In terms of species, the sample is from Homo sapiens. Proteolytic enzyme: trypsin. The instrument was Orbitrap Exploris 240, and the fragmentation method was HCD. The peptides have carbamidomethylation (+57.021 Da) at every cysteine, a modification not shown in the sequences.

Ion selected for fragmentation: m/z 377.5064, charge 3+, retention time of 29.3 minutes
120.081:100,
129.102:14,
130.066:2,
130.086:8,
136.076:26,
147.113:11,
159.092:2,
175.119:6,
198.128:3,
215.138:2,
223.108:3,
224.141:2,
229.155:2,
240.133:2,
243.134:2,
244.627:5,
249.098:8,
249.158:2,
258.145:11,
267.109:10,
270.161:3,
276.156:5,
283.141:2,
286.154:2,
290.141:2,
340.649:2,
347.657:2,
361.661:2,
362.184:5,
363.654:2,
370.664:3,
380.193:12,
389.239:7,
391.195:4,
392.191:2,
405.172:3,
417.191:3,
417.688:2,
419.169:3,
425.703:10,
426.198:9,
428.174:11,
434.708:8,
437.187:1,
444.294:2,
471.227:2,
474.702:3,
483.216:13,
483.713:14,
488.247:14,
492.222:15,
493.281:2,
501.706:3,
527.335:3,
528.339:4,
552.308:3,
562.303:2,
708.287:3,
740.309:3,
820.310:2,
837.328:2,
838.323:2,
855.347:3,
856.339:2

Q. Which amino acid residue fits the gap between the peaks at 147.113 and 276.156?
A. Difference 129.043, in line with glutamate (E) (residue mass 129.043).

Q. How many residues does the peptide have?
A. 9 residues long.

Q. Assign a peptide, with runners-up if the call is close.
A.
* KEDTDHEEK: probable

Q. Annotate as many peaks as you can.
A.
mz,ion
129.10,y1-H2O
258.15,b2
428.17,b7(2+)
147.11,y1
130.09,y1-NH3
276.16,y2
370.66,y6-H2O(2+)
855.35,b7
419.17,b7-H2O(2+)
740.31,y6-H2O
708.29,b6-H2O
501.71,y8(2+)
838.32,b7-NH3
240.13,b2-H2O
130.07,y2-NH3(2+)
363.65,b6(2+)
837.33,b7-H2O
856.34,y7-NH3
437.19,y7(2+)

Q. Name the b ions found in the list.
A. b2, b6 and b7.

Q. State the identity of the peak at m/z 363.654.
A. m/z 363.654 corresponds to b6(2+), i.e. the first 6 residues (KEDTDH), charge 2+.

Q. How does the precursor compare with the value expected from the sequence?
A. The calculated value is m/z 377.5035, and the resulting error is +7.6 ppm.